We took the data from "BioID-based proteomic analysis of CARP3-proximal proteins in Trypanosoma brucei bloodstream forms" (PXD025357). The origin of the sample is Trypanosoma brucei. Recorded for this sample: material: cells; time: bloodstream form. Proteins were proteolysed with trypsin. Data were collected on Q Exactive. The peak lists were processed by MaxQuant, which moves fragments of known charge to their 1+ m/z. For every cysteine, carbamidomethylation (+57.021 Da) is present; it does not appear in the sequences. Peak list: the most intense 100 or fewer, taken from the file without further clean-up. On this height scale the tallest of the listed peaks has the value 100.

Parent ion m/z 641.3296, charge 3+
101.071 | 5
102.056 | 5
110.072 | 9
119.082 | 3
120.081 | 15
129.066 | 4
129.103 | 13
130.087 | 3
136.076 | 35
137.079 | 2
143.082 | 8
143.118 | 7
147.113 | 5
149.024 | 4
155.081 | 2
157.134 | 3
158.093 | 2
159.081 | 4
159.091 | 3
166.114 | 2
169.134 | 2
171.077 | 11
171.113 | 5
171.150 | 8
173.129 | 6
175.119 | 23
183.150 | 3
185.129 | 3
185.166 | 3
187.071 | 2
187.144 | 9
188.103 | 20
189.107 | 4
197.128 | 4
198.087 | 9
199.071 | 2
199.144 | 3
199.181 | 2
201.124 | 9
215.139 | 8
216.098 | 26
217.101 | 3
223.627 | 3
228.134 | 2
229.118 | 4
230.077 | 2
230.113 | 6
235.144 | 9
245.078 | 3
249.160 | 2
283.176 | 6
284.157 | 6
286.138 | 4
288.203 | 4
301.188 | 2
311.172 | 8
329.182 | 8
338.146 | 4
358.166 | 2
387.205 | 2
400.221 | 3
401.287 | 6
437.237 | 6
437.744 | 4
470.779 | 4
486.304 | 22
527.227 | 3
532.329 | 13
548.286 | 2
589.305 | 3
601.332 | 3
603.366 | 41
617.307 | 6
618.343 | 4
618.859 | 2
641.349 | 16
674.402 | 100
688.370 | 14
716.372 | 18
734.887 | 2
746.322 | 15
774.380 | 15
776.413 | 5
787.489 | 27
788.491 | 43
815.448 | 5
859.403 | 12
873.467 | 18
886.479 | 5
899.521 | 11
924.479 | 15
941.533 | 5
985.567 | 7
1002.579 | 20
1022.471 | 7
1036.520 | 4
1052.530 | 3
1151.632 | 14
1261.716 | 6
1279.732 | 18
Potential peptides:
* HGHDEVALYLVSDPLTR (99%)
Modified residues: none
Monoisotopic mass: 1920.9694 Da
Share of listed intensity explained: 18%
Cleavages seen: 8 of 16
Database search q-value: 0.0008
Taxon: Trypanosoma brucei
Fragment ions:
y1	175.119
y4	486.304
y5	601.332
y6	688.370
b6++	338.146
b7	746.322
b8	859.403
b9	1022.471
y1-NH3	158.093
y4-NH3++	235.144
E immonium	102.056
H immonium	110.072
Y immonium	136.076
Y immonium isotope	137.079